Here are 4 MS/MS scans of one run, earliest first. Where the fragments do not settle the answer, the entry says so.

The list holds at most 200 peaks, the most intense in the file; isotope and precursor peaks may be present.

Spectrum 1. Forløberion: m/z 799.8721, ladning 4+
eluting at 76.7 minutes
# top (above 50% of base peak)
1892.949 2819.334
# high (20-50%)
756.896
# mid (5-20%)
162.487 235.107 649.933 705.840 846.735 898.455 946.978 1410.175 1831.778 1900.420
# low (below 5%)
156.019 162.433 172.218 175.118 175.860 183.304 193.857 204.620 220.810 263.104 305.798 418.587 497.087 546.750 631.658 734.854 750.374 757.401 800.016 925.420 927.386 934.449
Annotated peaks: 175.118: y1 +R | 756.896: y14++ | 898.455: y17++ +PAD | 1892.949: y18 +P | 946.978: y18++ | 631.658: y18+++ | 2819.334: y26 | 1410.175: y26++ | 263.104: b2 +DF | 235.107: a2 | 757.401: y14++ M+1
Match: DFDPGQDTYQHPPADGTGLRVDVNPQSNR
Posterior probability: 60%
Next best: none of these (40%)

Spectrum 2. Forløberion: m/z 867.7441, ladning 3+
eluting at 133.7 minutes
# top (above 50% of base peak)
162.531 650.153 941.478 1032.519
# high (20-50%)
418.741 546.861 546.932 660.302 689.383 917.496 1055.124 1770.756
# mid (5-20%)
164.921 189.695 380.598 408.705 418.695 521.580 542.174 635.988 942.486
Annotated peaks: 689.383: y6 | 917.496: y8 +DI | 1032.519: y9 +D | 660.302: b7 | 941.478: b10 +PLA | 942.486: b10 M+1
Match: GGSSQSRPLASNFS[Phospho]LDDITAQLEK
Posterior probability: 35%
Next best: GGSSQSRPLAS[Phospho]NFSLDDITAQLEK (20%); none of these (45%)
The site of the modification is ambiguous.

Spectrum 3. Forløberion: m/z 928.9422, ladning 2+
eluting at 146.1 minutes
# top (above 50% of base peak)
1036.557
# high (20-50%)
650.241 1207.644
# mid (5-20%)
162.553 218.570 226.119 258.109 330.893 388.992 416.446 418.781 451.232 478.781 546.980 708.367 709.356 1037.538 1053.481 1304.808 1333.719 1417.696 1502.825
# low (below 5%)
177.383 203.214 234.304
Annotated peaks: 451.232: y3 +FER | 708.367: y6 +SAV | 1036.557: y9 +SQL | 1333.719: y12 +PTV | 258.109: b3 +ADA
Match: ADAVS[Phospho]PTVSQLSAVFER
Posterior probability: 90%
Next best: n/a

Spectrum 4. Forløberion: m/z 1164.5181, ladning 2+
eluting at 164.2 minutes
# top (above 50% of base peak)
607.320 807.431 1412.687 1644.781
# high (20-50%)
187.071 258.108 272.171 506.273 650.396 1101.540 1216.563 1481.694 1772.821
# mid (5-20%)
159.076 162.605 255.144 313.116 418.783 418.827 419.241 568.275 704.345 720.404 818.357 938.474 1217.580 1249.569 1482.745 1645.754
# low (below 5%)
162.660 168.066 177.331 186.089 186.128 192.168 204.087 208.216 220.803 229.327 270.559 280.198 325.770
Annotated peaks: 272.171: y2 +PR | 419.241: y3 +F | 506.273: y4 +S | 607.320: y5 +T | 720.404: y6 +I | 807.431: y7 +S | 938.474: y8 +M | 1101.540: y9 +Y | 1216.563: y10 +D | 1412.687: y12 +PV | 255.144: y2-NH3 | 1481.694: y13-H3PO4
Match: DPALSGAHS[Phospho]PVDYMSITSFPR
Posterior probability: 99%
Next best: n/a

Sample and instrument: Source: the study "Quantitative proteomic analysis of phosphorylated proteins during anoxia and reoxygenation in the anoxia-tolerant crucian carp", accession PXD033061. The sample material stems from Carassius carassius. Conditions of this sample: material: brain; extract: phosphopeptides (TiO2 enrichment). Enzyme used for proteolysis: trypsin. Spectra were acquired on Q Exactive.